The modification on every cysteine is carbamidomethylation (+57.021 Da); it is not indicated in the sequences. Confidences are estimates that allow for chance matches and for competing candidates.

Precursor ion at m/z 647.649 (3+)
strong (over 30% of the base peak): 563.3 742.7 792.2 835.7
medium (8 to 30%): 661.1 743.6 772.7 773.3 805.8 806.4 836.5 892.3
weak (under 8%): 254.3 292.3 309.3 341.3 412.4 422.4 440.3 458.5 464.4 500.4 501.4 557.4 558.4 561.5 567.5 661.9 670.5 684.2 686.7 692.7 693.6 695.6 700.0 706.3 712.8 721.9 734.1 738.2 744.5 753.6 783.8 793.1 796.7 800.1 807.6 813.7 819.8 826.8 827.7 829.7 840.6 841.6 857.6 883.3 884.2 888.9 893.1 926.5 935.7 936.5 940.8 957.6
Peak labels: 440.3 -> b5-H2O; 458.5 -> b5; 464.4 -> y4; 661.1 -> y11^2+; 742.7 -> y12^2+; 792.2 -> y13^2+; 835.7 -> y14^2+; 892.3 -> y15^2+; 935.7 -> y16^2+; 936.5 -> y8
Putative IDs:
1. ASLSVYNNREDIDSMVK 99%
Modified residues: none
Chemical formula: C81H133N23O30S
Matched intensity: 50%
Cleavages seen: 8 of 16
Source protein: Cysteine desulfurase (B9G79_17370, A0A1Z3NCM2)
Observed mass: 1939.925 Da
Stretches of unproven order: N7-R9, E10-D13, S14-K17

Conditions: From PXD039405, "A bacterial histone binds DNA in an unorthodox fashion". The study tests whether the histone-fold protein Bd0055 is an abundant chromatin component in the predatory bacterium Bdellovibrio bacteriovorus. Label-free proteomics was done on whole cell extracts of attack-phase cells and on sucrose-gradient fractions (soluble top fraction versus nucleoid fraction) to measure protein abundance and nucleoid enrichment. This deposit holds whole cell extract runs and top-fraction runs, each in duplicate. Sample conditions: organism: Bdellovibrio bacteriovorus; material: cells; extract: sucrose gradient top fraction (soluble cytosolic proteins); method: LTQ Orbitrap Velos, CID, 120 min stepped gradient. Digestion enzyme: trypsin. Fragmentation technique: CID. Fragment masses are of low resolution, good to about 0.5 m/z.